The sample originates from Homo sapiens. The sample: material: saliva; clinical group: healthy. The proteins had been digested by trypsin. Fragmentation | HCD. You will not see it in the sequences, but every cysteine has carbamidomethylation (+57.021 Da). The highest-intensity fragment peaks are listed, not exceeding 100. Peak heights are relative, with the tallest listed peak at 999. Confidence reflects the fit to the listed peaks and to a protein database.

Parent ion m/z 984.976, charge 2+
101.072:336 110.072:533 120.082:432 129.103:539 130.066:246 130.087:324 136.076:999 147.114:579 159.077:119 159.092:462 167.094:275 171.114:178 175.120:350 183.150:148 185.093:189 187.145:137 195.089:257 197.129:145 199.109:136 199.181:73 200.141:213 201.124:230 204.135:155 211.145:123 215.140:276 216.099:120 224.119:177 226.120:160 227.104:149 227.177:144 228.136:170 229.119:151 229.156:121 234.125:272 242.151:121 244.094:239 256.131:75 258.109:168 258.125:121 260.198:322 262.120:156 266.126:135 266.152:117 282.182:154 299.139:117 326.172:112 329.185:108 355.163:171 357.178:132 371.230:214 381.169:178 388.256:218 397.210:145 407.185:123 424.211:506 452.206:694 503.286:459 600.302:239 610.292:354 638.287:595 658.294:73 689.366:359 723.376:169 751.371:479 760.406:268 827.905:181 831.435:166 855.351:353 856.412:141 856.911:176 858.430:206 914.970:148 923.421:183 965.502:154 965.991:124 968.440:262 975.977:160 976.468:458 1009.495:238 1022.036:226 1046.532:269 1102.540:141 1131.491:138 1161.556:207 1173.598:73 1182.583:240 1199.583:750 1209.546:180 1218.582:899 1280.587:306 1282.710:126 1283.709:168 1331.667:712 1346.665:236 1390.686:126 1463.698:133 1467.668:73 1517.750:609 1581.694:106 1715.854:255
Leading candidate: WAGHWLGDNTAAWDQLK
Match confidence: near certain, 99%
Modified residues: none | Molecular formula: C91H125N25O25 | Intensity explained: 55% | Protein match: Maltase-glucoamylase (MGAM, O43451) | Precursor neutral mass: 1967.937 Da | Residues whose order the peaks leave open: W1-A2, N9-T10
Fragment ions: [(101.072, "imm Q"), (110.072, "imm H"), (129.103, "y1-H2O"), (130.087, "y1-NH3"), (147.114, "y1"), (159.092, "imm W"), (167.094, "int(GH-CO)"), (171.114, "int(LG)"), (195.089, "int(GH)"), (216.099, "int(NT)"), (242.151, "int(QL)"), (244.094, "int(DQ)"), (258.125, "b2"), (260.198, "y2"), (266.126, "int(AGH)"), (357.178, "int(DQL)"), (371.230, "y3-NH3"), (381.169, "int(GHW)"), (388.256, "y3"), (424.211, "a4"), (452.206, "b4"), (503.286, "y4"), (610.292, "a5"), (638.287, "b5"), (689.366, "y5"), (723.376, "a6"), (751.371, "b6"), (760.406, "y6"), (827.905, "y14++"), (831.435, "y7"), (856.412, "y15++"), (856.911, "y15++ iso1"), (923.421, "b8"), (975.977, "parent-H2O++"), (976.468, "parent-NH3++"), (1046.532, "y9"), (1161.556, "y10"), (1209.546, "b11"), (1218.582, "y11"), (1280.587, "b12"), (1331.667, "y12"), (1517.750, "y13"), (1581.694, "b14")]